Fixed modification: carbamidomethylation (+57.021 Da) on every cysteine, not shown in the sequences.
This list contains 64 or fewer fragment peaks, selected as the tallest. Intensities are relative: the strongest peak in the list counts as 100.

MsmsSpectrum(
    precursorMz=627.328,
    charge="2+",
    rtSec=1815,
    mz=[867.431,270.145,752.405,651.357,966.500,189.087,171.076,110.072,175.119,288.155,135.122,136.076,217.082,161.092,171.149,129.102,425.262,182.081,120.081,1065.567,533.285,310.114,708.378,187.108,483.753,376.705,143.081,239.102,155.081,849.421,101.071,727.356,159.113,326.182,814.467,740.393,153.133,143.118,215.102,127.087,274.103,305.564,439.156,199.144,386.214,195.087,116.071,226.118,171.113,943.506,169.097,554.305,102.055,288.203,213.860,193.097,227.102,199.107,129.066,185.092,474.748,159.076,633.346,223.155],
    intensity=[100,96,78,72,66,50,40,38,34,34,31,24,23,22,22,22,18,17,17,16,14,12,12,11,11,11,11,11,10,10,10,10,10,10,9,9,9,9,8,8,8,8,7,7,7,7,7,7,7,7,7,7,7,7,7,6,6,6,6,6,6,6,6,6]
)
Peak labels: 102.055 [imm(E)] | 110.072 [imm(H)] | 159.113 [internal-SV-CO] | 161.092 [a2] | 169.097 [internal-SV-H2O] | 171.076 [b2-H2O] | 171.113 [internal-TP-CO] | 171.149 [internal-VV-CO] | 175.119 [y1] | 187.108 [internal-SV] | 189.087 [b2] | 199.107 [internal-TP] | 199.144 [internal-VV] | 215.102 [internal-VD] | 217.082 [internal-DT] | 227.102 [internal-PE] | 270.145 [b3-H2O] | 288.155 [b3] | 288.203 [y2] | 326.182 [y5 2+] | 376.705 [y6 2+] | 425.262 [y3] | 474.748 [y8-H2O 2+] | 483.753 [y8 2+] | 533.285 [y9 2+] | 554.305 [y4] | 633.346 [y5-H2O] | 651.357 [y5] | 752.405 [y6] | 849.421 [y7-H2O] | 867.431 [y7] | 966.500 [y8] | 1065.567 [y9]
Peptide: TSVVDTPEHLR (prob. 0.99)
Modifications: none | Chemical formula: C53H88N16O19 | Calculated monoisotopic mass: 1252.6412 Da | Matched intensity: 72% | Bonds covered: 9 of 10 | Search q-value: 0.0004 | Source protein: Nebulin (Neb, A0A571BF58) | Organism: Mus musculus

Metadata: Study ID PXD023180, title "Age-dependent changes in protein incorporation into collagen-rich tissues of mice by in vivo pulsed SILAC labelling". Origin (species): Mus musculus. The protein sample was treated with trypsin for digestion. The peptide ions were fragmented by HCD.